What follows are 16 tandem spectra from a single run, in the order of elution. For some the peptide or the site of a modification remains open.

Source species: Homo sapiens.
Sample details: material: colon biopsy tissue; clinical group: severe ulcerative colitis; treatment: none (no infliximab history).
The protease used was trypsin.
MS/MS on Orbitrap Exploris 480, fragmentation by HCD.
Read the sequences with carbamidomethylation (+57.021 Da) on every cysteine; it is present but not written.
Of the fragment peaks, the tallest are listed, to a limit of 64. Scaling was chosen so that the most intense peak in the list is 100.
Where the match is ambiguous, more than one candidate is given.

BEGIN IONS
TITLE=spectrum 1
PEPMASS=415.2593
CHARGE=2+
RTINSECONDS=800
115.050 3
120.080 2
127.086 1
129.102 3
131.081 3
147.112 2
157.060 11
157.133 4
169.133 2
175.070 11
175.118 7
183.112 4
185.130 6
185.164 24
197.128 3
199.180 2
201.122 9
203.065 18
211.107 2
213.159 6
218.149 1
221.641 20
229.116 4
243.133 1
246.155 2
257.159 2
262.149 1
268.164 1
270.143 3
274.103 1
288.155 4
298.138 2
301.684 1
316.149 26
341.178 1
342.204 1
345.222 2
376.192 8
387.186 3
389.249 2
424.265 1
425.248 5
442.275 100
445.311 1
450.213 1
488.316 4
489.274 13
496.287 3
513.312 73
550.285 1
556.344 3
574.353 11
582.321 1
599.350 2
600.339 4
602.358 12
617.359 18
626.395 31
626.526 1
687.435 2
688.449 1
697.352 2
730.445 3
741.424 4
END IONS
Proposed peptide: VIEVK(+43.01)AK
Conf.: 0.75
Measured neutral mass: 828.504 Da
Assignments:
y1-H2O 129.10
y1 147.11
a2 185.16
y2-NH3 201.12
b2 213.16
y2 218.15
b3 342.20
y3 389.25
y4 488.32
y5-H2O 599.35
y5-NH3 600.34
y5 617.36
y6 730.45

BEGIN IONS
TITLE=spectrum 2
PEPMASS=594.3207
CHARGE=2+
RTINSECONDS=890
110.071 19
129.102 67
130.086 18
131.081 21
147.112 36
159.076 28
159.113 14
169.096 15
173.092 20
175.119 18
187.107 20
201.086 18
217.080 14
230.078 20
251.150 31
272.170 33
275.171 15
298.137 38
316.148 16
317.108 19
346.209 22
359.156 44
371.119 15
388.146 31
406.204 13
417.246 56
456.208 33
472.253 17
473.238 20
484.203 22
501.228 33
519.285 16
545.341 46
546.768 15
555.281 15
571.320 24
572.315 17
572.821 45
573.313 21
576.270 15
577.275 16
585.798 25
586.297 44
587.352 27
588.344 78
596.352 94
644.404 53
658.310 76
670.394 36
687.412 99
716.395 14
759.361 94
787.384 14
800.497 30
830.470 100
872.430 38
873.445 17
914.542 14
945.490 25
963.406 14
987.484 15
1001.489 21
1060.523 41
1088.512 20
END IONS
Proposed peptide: ASDNLVK(+43.01)AAQK
Conf.: 0.90
Mods: carbamylation on K7 | Elemental formula: C49H86N16O18 | Cleavages seen: 9 of 10 | Species: Homo sapiens | Measured neutral mass: 1186.627 Da
Assignments:
y1-H2O 129.10
y1-NH3 130.09
a2 131.08
y1 147.11
b2 159.08
y2 275.17
int SDN 317.11
y3 346.21
b4-NH3 371.12
b4 388.15
y4 417.25
a5 473.24
b5-NH3 484.20
b5 501.23
y5-NH3 571.32
y5 588.34
y6-NH3 670.39
y6 687.41
y7 800.50
y8 914.54

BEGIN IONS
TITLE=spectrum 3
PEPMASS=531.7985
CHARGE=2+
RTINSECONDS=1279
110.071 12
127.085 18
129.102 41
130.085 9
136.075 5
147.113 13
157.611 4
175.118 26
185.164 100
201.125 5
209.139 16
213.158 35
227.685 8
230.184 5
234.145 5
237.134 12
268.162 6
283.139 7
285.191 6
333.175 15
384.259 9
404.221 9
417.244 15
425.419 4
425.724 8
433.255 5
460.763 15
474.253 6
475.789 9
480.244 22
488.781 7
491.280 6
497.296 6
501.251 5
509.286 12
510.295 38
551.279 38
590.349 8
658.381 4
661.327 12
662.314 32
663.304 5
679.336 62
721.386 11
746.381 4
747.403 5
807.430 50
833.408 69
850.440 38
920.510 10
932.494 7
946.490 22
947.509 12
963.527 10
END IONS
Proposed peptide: VLK(+43.01)QAFGEK
Conf.: 0.90
Mods: carbamylation on K3 | Elemental formula: C48H79N13O14 | Cleavages seen: 7 of 8 | Species: Homo sapiens | Measured neutral mass: 1061.582 Da
Assignments:
y1-H2O 129.10
y1-NH3 130.09
y1 147.11
a2 185.16
b2 213.16
int LK(+43.01) 285.19
y3 333.18
b3 384.26
y7 2+ 425.72
y4 480.24
y5 551.28
y6-H2O 661.33
y6-NH3 662.31
y6 679.34
y7-NH3 833.41
y7 850.44
y8-NH3 946.49
y8 963.53

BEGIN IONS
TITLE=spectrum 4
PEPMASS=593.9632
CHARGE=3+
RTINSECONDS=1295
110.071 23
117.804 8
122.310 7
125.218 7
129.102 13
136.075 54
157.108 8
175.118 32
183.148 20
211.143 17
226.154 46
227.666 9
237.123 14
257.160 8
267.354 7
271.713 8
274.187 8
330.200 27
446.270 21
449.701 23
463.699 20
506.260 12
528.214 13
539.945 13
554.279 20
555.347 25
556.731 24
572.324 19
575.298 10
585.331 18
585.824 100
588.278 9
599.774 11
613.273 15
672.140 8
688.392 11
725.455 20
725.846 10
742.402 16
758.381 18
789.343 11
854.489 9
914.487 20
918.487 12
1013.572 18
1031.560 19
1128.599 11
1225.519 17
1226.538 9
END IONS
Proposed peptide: YTCHVQHEGLPKPLT
Conf.: 0.99
Mods: only the fixed ones | Elemental formula: C79H122N22O23S | Cleavages seen: 7 of 14 | Measured neutral mass: 1778.868 Da | Peptide ends: one end was not made by the enzyme
Assignments:
imm. H 110.07
imm. Y 136.08
a2 237.12
y3 330.20
b7 2+ 463.70
b8 2+ 528.21
y5 555.35
b9 2+ 556.73
b10 2+ 613.27
y7 725.46
b12 2+ 725.85
y13 2+ 758.38
b6 789.34
y8 854.49
b10 1225.52

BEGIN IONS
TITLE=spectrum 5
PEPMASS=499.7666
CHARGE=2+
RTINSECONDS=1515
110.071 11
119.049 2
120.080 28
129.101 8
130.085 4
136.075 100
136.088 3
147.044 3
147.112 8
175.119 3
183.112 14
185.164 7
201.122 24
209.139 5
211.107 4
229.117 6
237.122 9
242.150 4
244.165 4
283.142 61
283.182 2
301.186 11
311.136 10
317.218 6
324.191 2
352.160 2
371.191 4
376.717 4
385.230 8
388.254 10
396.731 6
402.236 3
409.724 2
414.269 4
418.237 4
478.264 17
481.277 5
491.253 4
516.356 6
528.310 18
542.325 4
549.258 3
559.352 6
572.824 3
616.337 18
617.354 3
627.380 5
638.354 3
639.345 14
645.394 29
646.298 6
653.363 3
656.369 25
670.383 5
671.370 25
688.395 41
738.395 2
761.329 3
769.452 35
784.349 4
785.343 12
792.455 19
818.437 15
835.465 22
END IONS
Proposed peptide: YFEK(+43.01)AGLK
Conf.: 0.90
Mods: carbamylation on K4 | Elemental formula: C47H71N11O13 | Cleavages seen: 6 of 7 | Species: Homo sapiens | Measured neutral mass: 997.519 Da
Assignments:
imm. F 120.08
y1-H2O 129.10
y1-NH3 130.09
imm. Y 136.08
y1 147.11
int AGL 242.15
a2 283.14
b2 311.14
y3 317.22
y4 388.25
y7-NH3 2+ 409.72
y7 2+ 418.24
prec-NH3 2+ 491.25
y5-NH3 542.33
y5 559.35
y6-H2O 670.38
y6-NH3 671.37
y6 688.40
y7-NH3 818.44
y7 835.47

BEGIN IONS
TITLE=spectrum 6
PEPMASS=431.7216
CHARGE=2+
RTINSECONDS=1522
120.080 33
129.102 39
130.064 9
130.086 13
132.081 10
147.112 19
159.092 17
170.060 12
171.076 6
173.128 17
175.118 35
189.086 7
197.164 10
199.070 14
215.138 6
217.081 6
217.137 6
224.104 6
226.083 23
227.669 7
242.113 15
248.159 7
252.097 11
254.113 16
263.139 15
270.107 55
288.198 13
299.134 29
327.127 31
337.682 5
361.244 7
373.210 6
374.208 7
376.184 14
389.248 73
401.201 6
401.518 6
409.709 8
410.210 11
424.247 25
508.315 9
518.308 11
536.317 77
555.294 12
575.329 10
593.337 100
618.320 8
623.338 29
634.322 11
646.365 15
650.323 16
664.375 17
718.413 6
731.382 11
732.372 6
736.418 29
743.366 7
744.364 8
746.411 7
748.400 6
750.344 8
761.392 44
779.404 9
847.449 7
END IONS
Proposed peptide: TD(-18.01)AGFTLR
Conf.: 0.85
Other contenders: T(-18.01)DAGFTLR, probability 0.05
Mods: dehydration on D2 | Elemental formula: C38H59N11O12 | Cleavages seen: 7 of 7 | Species: Homo sapiens | Measured neutral mass: 861.429 Da
Assignments, assuming the first:
imm. F 120.08
a2 171.08
y1 175.12
b2 199.07
int TL 215.14
int D(-18.01)AG 226.08
a3 242.11
b3-H2O 252.10
b3 270.11
y2 288.20
a4 299.13
b4 327.13
y3 389.25
y4-H2O 518.31
y4 536.32
y5-H2O 575.33
y5 593.34
y6-H2O 646.37
y6 664.38
y7-NH3 744.36
y7 761.39

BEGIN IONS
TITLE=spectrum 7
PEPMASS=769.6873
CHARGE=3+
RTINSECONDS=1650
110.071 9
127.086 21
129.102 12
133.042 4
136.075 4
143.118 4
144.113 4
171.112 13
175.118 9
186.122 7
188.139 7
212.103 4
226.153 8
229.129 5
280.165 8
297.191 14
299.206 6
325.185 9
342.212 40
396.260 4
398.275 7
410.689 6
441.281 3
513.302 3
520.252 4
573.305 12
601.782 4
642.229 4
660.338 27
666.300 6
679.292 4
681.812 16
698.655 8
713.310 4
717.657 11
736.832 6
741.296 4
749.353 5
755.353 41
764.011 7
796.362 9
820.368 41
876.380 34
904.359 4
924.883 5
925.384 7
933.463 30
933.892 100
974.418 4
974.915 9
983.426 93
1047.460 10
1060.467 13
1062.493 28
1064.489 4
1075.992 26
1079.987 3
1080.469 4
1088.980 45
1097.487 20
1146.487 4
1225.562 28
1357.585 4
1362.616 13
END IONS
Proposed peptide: IGK(+43.01)VDCTQHYELCSGNQVR
Conf.: 0.90
Mods: carbamylation on K3 | Elemental formula: C94H151N31O33S2 | Cleavages seen: 13 of 18 | Species: Homo sapiens | Measured neutral mass: 2306.040 Da
Assignments:
imm. H 110.07
imm. C(cam) 133.04
imm. Y 136.08
a2 143.12
b2 171.11
y1 175.12
int GK(+43.01) 229.13
b3-NH3 325.19
b3 342.21
y7 2+ 410.69
b4 441.28
y5 573.31
y6 660.34
b11-NH3 2+ 679.29
y11 2+ 681.81
y12-H2O 2+ 736.83
prec-NH3 3+ 764.01
y13 2+ 796.36
y7 820.37
y14 2+ 876.38
y15-H2O 2+ 924.88
y15-NH3 2+ 925.38
y15 2+ 933.89
y16-H2O 2+ 974.42
y16-NH3 2+ 974.92
y16 2+ 983.43
y17-NH3 2+ 1060.47
y9 1062.49
b9-H2O 1064.49
y18-NH3 2+ 1088.98
y18 2+ 1097.49
y10 1225.56
b11-NH3 1357.59
y11 1362.62

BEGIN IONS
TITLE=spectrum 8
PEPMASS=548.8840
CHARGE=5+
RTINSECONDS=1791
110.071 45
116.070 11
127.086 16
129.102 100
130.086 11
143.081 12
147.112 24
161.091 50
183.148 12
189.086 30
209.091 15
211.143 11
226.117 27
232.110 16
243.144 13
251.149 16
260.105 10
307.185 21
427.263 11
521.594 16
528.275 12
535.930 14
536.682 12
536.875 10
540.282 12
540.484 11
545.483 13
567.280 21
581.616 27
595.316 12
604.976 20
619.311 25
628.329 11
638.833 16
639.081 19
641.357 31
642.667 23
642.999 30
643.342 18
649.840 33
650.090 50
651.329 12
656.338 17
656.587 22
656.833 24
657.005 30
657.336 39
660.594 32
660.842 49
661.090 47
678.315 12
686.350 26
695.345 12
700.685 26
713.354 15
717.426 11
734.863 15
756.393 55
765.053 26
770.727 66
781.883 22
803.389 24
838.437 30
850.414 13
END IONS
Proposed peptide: TSNKPLMIIHHLDECPHSQALK(+43.01)K
Conf.: 0.75
Measured neutral mass: 2739.384 Da
Assignments:
imm. H 110.07
y1-H2O 129.10
y1-NH3 130.09
y1 147.11
a2 161.09
b2 189.09
y5-NH3 2+ 307.19
b5 528.28
y13 3+ 535.93
prec-NH3 5+ 545.48
y14 3+ 581.62
y15 3+ 619.31
b11-NH3 2+ 628.33
b6 641.36
y16 3+ 657.01
y16 3+ 13C 657.34
y11 2+ 678.32
y17 3+ 700.69
y6 717.43
y12 2+ 734.86
y19 3+ 770.73
y13 2+ 803.39

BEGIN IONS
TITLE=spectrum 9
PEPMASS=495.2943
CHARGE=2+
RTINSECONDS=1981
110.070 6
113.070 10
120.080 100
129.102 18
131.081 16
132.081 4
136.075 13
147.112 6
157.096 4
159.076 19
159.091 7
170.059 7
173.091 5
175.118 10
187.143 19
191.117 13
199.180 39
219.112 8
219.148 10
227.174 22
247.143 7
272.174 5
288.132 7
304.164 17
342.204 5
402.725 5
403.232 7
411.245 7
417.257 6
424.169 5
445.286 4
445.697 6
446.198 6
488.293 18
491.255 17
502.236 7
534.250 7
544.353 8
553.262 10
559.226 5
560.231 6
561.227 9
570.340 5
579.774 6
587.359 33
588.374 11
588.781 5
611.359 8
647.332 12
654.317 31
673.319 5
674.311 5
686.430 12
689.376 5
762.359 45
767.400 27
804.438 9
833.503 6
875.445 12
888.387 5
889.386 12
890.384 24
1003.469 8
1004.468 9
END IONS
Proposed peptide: GVFVVAAK(+43.01)R
Conf.: 0.90
Mods: carbamylation on K8 | Elemental formula: C45H76N14O11 | Cleavages seen: 6 of 8 | Species: Homo sapiens | Measured neutral mass: 988.574 Da
Assignments:
imm. F 120.08
a2 129.10
b2 157.10
y1 175.12
b3 304.16
b4 403.23
y3 417.26
y4 488.29
y5-NH3 570.34
y5 587.36
y6 686.43
y7 833.50

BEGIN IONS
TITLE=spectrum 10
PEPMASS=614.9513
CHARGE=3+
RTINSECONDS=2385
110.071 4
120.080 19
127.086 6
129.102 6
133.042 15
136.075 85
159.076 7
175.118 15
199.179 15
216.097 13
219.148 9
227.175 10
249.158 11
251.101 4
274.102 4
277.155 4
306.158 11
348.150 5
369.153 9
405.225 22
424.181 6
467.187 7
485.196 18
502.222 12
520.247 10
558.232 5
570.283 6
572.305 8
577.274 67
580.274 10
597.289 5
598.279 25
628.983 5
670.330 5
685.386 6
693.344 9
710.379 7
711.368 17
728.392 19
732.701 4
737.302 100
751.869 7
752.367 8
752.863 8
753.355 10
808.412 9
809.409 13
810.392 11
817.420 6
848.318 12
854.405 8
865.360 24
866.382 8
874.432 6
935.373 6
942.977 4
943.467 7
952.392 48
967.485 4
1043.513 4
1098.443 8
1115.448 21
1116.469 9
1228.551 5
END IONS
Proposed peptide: TGDGK(+43.01)ILYSQCGDVMR
Conf.: 0.90
Mods: carbamylation on K5 | Elemental formula: C75H123N23O27S2 | Cleavages seen: 13 of 15 | Species: Homo sapiens | Measured neutral mass: 1841.832 Da
Assignments:
imm. C(cam) 133.04
imm. Y 136.08
b2 159.08
y1 175.12
int IL-CO 199.18
int SQ 216.10
int IL 227.18
int LY-CO 249.16
int YS 251.10
b3 274.10
int LY 277.16
y2 306.16
y6 2+ 369.15
y3 405.23
y7-H2O 2+ 424.18
b5-NH3 485.20
b5 502.22
y4 520.25
y9 2+ 558.23
y5 577.27
b6-H2O 597.29
b6-NH3 598.28
b7-H2O 710.38
b7-NH3 711.37
b7 728.39
y6 737.30
y7 865.36
b8-NH3 874.43
y8-NH3 935.37
y8 952.39
y9 1115.45
y10 1228.55

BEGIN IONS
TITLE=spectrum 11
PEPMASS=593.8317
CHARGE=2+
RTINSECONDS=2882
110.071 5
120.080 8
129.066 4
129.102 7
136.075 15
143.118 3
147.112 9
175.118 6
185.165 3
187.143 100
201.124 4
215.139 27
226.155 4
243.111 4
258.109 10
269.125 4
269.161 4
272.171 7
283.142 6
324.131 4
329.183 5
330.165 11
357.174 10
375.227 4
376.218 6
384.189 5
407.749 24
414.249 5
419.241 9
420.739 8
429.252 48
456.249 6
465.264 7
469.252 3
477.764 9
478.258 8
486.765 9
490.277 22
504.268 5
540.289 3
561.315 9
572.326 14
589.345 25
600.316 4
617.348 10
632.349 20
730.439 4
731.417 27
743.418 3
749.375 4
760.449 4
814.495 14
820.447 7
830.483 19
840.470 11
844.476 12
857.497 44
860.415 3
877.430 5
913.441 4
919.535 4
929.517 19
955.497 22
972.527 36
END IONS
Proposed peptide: TIDPK(+43.01)VAFPR
Conf.: 0.90
Mods: carbamylation on K5 | Elemental formula: C54H87N15O15 | Cleavages seen: 8 of 9 | Measured neutral mass: 1185.649 Da
Assignments:
imm. F 120.08
y1 175.12
a2 187.14
b2 215.14
int PK(+43.01) 269.16
y2 272.17
b3 330.17
int DPK(+43.01) 384.19
y3 419.24
y7-NH3 2+ 420.74
y7 2+ 429.25
y8-H2O 2+ 477.76
y8-NH3 2+ 478.26
y8 2+ 486.77
y4 490.28
y5 589.35
y6-NH3 743.42
y6 760.45
y7-NH3 840.47
y7 857.50
y8-NH3 955.50
y8 972.53

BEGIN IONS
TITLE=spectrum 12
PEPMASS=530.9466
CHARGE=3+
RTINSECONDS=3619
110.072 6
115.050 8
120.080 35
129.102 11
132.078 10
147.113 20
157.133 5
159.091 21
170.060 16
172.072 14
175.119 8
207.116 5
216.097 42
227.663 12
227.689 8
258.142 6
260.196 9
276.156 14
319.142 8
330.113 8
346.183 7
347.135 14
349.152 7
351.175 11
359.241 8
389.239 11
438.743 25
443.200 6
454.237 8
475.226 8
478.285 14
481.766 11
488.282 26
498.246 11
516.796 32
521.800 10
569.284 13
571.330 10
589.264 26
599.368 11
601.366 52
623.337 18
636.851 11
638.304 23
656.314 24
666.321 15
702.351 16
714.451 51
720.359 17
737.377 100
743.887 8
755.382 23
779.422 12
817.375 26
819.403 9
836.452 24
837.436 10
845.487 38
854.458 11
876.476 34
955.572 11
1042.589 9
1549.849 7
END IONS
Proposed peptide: NGFMVSPMKPLEIK
Conf.: 0.98
Mods: none | Elemental formula: C72H119N17O19S2 | Cleavages seen: 9 of 13 | Species: Homo sapiens | Measured neutral mass: 1589.818 Da
Assignments:
imm. F 120.08
y1-H2O 129.10
y1 147.11
b2 172.07
y2 260.20
b3 319.14
y3 389.24
y8 2+ 478.29
y9 2+ 521.80
y10 2+ 571.33
y5 599.37
y11 2+ 636.85
b12 2+ 666.32
y8 955.57
y9 1042.59
Looks chimeric with: NVHFASVVNSFIEK (3+, m/z 530.95): y2 276.16, b3 351.18, b4 498.25, b5 569.28, y5 623.34, b6 656.31, y6 737.38, b7 755.38, y7 836.45

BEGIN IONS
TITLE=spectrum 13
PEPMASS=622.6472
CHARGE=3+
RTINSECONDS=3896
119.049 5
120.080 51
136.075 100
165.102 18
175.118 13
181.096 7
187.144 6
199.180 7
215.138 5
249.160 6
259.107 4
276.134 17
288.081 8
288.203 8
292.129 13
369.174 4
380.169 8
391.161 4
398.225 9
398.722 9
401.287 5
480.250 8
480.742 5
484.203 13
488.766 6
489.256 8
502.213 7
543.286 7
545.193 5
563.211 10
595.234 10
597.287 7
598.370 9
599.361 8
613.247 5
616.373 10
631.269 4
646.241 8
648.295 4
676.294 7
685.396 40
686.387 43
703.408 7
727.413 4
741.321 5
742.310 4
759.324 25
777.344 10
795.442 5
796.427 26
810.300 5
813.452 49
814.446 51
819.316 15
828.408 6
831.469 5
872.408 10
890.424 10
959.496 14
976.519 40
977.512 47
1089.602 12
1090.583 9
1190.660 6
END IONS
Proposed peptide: no peptide assigned
Measured neutral mass: 1864.920 Da

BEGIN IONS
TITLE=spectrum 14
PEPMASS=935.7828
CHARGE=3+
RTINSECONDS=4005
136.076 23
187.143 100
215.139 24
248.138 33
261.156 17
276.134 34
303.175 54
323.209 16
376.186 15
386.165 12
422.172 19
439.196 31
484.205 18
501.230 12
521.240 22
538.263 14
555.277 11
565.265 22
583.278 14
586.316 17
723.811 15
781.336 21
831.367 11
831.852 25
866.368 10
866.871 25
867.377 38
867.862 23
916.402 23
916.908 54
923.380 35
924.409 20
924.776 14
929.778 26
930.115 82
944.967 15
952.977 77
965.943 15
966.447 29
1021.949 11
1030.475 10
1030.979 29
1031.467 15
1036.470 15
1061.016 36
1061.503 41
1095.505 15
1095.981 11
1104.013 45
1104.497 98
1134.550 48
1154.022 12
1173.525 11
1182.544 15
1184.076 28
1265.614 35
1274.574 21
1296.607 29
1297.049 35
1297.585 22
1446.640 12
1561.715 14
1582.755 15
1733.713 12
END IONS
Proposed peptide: QFYVFSEPPKPSITSNNFNPVENK, carrying a sodium ion in place of a proton (+21.982 Da) at an undetermined site
Conf.: 0.40
Measured neutral mass: 2804.327 Da
Assignments:
imm. Y 136.08
a2 248.14
y2 261.16
b2 276.13
int PPK 323.21
b3-NH3 422.17
b3 439.20
b4-NH3 521.24
b4 538.26
prec-H2O 3+ 929.78
prec-NH3 3+ 930.12
y17 2+ 952.98
y19 2+ 1061.02
b9 1095.51
y20 2+ 1134.55
y21 2+ 1184.08
y22 2+ 1265.61
y14 1582.76

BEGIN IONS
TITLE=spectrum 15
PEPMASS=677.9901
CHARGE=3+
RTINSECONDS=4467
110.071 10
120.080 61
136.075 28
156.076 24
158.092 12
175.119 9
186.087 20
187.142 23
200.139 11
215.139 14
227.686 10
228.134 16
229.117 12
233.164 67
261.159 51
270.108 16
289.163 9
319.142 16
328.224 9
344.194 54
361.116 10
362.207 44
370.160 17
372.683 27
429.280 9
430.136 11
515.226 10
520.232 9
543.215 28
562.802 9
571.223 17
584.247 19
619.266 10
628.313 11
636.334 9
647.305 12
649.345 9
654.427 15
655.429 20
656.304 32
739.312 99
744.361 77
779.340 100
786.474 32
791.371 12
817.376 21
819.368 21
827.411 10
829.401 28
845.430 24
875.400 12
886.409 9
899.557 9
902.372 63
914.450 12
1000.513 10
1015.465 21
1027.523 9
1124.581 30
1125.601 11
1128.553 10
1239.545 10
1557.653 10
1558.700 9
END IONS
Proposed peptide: IFTLPGDCLIYPAHDYH
Conf.: 0.99
Mods: only the fixed ones | Elemental formula: C95H134N22O26S | Cleavages seen: 10 of 16 | Species: Homo sapiens | Measured neutral mass: 2030.948 Da | Peptide ends: one end was not made by the enzyme
Assignments:
imm. H 110.07
imm. F 120.08
imm. Y 136.08
y1 156.08
int TL-CO 187.14
int TL 215.14
a2 233.16
b2 261.16
int PGD 270.11
y2 319.14
b3-H2O 344.19
b3 362.21
y6 2+ 370.16
int PGDC 430.14
y4 571.22
int PAHDY 584.25
int PGDCLI 656.30
y6 739.31
y13 2+ 779.34
y15 2+ 886.41
y7 902.37
y8 1015.47
y9 1128.55
y13 1557.65

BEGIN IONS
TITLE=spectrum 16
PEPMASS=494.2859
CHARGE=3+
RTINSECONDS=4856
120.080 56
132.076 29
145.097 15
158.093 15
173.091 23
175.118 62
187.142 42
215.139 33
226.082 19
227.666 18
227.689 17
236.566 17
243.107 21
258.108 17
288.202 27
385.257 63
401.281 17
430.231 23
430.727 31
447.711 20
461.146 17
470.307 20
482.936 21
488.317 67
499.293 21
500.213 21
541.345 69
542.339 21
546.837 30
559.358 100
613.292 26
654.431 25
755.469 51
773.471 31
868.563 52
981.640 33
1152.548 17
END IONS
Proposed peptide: unknown
Measured neutral mass: 1479.836 Da